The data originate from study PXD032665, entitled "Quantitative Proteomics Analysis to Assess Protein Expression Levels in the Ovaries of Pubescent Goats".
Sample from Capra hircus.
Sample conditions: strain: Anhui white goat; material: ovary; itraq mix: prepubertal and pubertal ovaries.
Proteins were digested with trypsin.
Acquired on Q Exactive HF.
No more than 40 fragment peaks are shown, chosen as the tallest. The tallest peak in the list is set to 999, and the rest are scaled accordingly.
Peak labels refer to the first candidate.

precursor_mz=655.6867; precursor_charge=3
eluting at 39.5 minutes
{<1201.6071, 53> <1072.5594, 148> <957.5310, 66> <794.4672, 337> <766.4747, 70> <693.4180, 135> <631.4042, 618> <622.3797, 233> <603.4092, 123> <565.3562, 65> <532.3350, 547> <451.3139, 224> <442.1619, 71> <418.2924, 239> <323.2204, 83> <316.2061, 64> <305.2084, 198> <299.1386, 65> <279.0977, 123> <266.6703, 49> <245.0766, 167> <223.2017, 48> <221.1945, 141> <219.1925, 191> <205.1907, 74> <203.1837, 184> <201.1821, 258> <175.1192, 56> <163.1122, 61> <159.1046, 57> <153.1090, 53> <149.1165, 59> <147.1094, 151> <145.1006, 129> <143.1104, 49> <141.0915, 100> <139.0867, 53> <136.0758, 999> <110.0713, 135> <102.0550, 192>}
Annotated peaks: 102.0550 -> imm(E), 136.0758 -> imm(Y), 245.0766 -> internal N[+0.9840]E, 279.0977 -> internal YN[+0.9840], 305.2084 -> whole tag, 418.2924 -> b1, 442.1619 -> internal YYN[+0.9840], 451.3139 -> y1, 532.3350 -> b2, 565.3562 -> y2, 603.4092 -> a3, 622.3797 -> y3, 631.4042 -> b3, 693.4180 -> y4, 766.4747 -> a4, 794.4672 -> b4, 957.5310 -> b5, 1072.5594 -> b6, 1201.6071 -> b7
Suggested sequence: [+304.2054]-INVYYN[+0.9840]EAAGNK[+304.2054] (99%)
Modifications: an iTRAQ 8-plex tag on the N-terminus, deamidation on N6 and an iTRAQ 8-plex tag on K12 | Formula: C74[13C]14H137N21[15N]2O27 | Precursor error: -4.2 ppm | Intensity explained: 69% | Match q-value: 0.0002 | Protein match: Tubulin beta chain (TUBB2A, A0A452G3J7) | Location: 47-58 | Observed mass: 1964.038 Da | Order not shown by the fragments: none